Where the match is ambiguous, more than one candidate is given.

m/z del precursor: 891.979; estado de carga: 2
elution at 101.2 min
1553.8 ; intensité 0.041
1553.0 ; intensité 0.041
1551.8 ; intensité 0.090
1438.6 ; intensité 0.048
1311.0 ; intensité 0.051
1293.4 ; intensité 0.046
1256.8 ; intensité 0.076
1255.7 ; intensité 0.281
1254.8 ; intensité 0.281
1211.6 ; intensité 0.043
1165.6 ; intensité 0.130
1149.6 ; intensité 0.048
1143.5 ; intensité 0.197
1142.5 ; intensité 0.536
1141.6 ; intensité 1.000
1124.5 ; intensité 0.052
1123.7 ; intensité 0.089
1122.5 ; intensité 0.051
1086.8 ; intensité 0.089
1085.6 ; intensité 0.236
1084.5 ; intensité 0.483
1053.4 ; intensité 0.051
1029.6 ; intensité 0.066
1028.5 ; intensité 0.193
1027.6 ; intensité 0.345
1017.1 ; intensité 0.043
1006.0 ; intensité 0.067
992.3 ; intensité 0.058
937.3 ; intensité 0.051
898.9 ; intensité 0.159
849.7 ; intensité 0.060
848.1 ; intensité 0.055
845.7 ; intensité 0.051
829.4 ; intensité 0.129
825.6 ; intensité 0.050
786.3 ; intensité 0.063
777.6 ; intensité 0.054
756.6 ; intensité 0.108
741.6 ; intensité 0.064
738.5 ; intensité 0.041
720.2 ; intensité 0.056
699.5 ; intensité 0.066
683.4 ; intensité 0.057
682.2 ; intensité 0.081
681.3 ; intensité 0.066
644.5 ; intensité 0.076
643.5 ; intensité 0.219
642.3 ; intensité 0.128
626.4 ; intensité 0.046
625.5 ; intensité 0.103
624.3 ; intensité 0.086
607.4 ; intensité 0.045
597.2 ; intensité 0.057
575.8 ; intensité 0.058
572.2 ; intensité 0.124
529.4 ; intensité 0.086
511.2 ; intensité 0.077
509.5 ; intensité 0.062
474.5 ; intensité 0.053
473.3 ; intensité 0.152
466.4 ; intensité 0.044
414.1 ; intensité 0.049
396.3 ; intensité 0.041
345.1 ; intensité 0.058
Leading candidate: DSVNLLGGPTWAVQLGR
Assignment confidence: near certain
Chemical formula: C79H127N23O24; Matched intensity: 69%; Bond coverage: 11 of 16; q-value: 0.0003; Precursor neutral mass: 1781.943 Da
Ions assigned: [(345.1, "y3"), (473.3, "y4"), (474.5, "y4 iso1"), (511.2, "b5-H2O"), (529.4, "b5"), (572.2, "y5"), (624.3, "b6-H2O"), (625.5, "b6-NH3 or y6-H2O"), (642.3, "b6"), (643.5, "y6"), (644.5, "y6 iso1"), (681.3, "b7-H2O"), (682.2, "b7-NH3"), (699.5, "b7"), (738.5, "b8-H2O"), (741.6, "y14^2+"), (756.6, "b8"), (829.4, "y7"), (1027.6, "y9"), (1028.5, "y9 iso1"), (1084.5, "y10"), (1085.6, "y10 iso1"), (1122.5, "b11-H2O"), (1123.7, "y11-H2O or b11-NH3"), (1141.6, "y11"), (1142.5, "y11 iso1"), (1211.6, "b12"), (1254.8, "y12"), (1438.6, "b14"), (1551.8, "b15"), (1553.0, "b15 iso1")]

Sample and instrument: Species listed for the study: Triticum aestivum and [Pennisetum] glaucum subsp. monodii. Sample conditions: extract: total protein, SDS-PAGE pre-fractionated, in-gel tryptic digest. Digested with trypsin. Instrument used: LTQ Orbitrap Elite. Fragmentation used: CID. Fragment m/z values are accurate only to about 0.5.